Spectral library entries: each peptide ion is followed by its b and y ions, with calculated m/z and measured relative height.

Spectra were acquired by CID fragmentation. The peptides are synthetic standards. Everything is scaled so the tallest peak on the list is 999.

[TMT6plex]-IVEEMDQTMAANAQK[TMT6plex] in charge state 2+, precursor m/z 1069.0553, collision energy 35
[
343.254/100 "b1"
376.276/150 "y1"
442.323/140 "b2"
504.334/130 "y2"
571.365/180 "b3"
575.371/140 "y3"
689.414/240 "y4"
700.408/280 "b4"
760.451/290 "y5"
831.489/539 "y6"
848.398/30 "y13^2+"
897.932/20 "y14^2+"
946.475/999 "b6"
962.529/280 "y7"
1074.534/90 "b7"
1175.582/320 "b8"
1191.635/490 "y9"
1306.622/320 "b9"
1377.659/240 "b10"
1437.703/190 "y11"
1448.696/150 "b11"
1562.739/70 "b12"
1566.745/140 "y12"
1633.776/90 "b13"
1695.788/110 "y13"
1761.835/80 "b14"
1794.856/120 "y14"
]

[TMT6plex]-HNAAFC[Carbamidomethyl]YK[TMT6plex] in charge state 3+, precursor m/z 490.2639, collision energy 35
[
241.140/120 "b2^2+"
270.173/50 "y2^2+"
276.658/420 "b3^2+"
312.177/500 "b4^2+"
350.189/430 "y3^2+"
367.229/60 "b1"
376.276/579 "y1"
385.711/440 "b5^2+"
423.723/380 "y4^2+"
459.241/60 "y5^2+"
465.726/869 "b6^2+"
539.339/999 "y2"
547.258/170 "b7^2+"
551.781/20 "y7^2+"
552.309/140 "b3"
623.346/609 "b4"
699.370/519 "y3"
770.415/300 "b5"
846.438/150 "y4"
917.475/20 "y5"
930.445/20 "b6"
]

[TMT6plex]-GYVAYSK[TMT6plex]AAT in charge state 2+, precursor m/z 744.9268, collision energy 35
[
287.192/50 "b1"
450.255/170 "b2"
549.323/180 "b3"
601.835/30 "y9^2+"
614.361/350 "b7^2+"
619.398/70 "y4"
620.361/180 "b4"
649.879/569 "b8^2+"
685.398/999 "b9^2+"
706.430/130 "y5"
783.424/100 "b5"
869.493/140 "y6"
870.456/100 "b6"
940.530/200 "y7"
1039.599/100 "y8"
1202.662/40 "y9"
]